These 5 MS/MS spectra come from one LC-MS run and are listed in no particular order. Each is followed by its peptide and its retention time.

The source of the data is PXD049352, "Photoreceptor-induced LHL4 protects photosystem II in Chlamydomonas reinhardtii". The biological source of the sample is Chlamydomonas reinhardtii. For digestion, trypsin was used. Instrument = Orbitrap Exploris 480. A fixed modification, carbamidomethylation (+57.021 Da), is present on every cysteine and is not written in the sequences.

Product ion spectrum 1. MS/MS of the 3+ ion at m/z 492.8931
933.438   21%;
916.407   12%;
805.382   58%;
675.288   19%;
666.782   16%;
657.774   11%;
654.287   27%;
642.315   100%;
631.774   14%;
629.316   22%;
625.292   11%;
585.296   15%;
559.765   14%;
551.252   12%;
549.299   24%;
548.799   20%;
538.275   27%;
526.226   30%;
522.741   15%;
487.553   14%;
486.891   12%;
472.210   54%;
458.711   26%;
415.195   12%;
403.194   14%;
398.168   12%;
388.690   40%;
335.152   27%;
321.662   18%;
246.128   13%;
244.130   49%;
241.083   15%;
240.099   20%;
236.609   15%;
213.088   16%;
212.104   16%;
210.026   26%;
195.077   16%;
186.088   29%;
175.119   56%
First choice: QETGQQYGLHCR
Confidence: 99%
Peaks accounted for: 175.119 y1, 186.088 internal-GQ, 236.609 y3^2, 240.099 b2-H2O, 241.083 b2-NH3, 321.662 y5^2, 335.152 y2, 398.168 b4-H2O, 403.194 y6^2, 415.195 internal-TGQQ, 458.711 y7-NH3^2, 472.210 y3, 486.891 precursor-H2O^3, 522.741 y8-NH3^2, 526.226 b5-H2O, 551.252 y9-NH3^2, 559.765 y9^2, 585.296 y4, 625.292 y5-NH3, 642.315 y5, 654.287 b6-H2O, 805.382 y6, 916.407 y7-NH3, 933.438 y7
Recorded at 23.9 min

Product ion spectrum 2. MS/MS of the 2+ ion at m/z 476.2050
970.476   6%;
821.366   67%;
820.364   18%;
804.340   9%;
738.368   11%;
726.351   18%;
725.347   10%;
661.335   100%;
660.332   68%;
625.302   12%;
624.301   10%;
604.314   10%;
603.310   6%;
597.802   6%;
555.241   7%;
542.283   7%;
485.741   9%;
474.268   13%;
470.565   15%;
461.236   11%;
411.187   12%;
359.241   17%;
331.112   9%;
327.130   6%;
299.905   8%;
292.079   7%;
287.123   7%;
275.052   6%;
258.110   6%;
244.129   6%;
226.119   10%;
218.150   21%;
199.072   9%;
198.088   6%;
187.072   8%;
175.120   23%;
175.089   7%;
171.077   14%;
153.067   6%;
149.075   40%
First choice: MCGEDAIR
Confidence: 99%
Peaks accounted for: 175.120 y1, 292.079 b2, 359.241 y3, 474.268 y4, 603.310 y5, 660.332 y6, 820.364 y7
Recorded at 25.8 min

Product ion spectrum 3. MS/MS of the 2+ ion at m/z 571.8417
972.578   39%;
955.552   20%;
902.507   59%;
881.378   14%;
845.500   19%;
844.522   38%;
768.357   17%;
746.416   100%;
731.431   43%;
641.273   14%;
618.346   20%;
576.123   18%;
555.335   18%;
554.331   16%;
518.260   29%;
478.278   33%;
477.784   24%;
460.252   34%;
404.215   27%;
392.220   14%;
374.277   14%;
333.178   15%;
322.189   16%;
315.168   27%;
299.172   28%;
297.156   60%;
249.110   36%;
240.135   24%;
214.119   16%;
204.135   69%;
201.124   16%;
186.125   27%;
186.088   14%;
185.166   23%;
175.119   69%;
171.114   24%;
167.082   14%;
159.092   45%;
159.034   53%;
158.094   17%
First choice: AVQLLEDVKK
Confidence: 99%
Peaks accounted for: 171.114 b2, 299.172 b3, 374.277 y3, 477.784 y8-H2O^2, 478.278 y8-NH3^2, 618.346 y5, 731.431 y6, 844.522 y7, 955.552 y8-NH3, 972.578 y8
Recorded at 46.6 min

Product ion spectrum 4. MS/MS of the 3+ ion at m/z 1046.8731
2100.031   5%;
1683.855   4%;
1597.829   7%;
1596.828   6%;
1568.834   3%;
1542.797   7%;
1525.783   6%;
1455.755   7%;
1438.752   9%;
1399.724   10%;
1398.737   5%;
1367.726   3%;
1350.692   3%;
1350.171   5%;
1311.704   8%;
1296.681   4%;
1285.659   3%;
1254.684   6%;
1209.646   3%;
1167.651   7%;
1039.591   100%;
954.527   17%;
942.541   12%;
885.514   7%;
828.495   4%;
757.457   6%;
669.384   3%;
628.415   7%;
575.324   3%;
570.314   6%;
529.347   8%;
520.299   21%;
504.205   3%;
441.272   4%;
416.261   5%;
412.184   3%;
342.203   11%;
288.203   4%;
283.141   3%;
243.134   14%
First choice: ELVVEVERPSASAASASGSGSQPGGAEVLQLR
Confidence: 98%
Peaks accounted for: 243.134 b2, 283.141 internal-QPG, 288.203 y2, 342.203 b3, 412.184 internal-PGGAE, 416.261 y3, 441.272 b4, 520.299 y10^2, 529.347 y4, 570.314 b5, 575.324 y11-H2O^2, 628.415 y5, 669.384 b6, 757.457 y6, 828.495 y7, 885.514 y8, 942.541 y9, 954.527 b8, 1039.591 y10, 1167.651 y11, 1209.646 b11, 1254.684 y12, 1296.681 b12, 1311.704 y13, 1350.692 b13-NH3, 1367.726 b13, 1398.737 y14, 1438.752 b14, 1455.755 y15, 1525.783 b15, 1542.797 y16, 1568.834 a16, 1596.828 b16, 1597.829 b16+i, 1683.855 b17, 2100.031 b22
Recorded at 77.1 min

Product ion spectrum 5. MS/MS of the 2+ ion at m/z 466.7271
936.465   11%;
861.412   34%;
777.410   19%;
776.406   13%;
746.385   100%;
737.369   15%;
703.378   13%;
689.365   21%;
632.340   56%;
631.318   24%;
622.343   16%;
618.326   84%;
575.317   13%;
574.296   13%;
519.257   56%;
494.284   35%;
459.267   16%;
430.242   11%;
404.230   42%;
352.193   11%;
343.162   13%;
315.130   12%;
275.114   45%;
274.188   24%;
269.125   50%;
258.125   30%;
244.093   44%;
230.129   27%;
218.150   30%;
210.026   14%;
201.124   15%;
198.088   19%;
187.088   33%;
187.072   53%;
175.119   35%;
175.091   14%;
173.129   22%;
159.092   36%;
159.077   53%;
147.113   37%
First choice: ADGAVDWAK
Confidence: 99%
Peaks accounted for: 147.113 y1, 159.077 a2, 159.092 immonium W, 187.072 b2, 201.124 y2-NH3, 218.150 y2, 230.129 internal-WA-CO, 244.093 b3, 258.125 internal-WA, 315.130 b4, 343.162 internal-DGAV, 404.230 y3, 519.257 y4, 618.326 y5, 689.365 y6, 746.385 y7, 861.412 y8
Recorded at 34.4 min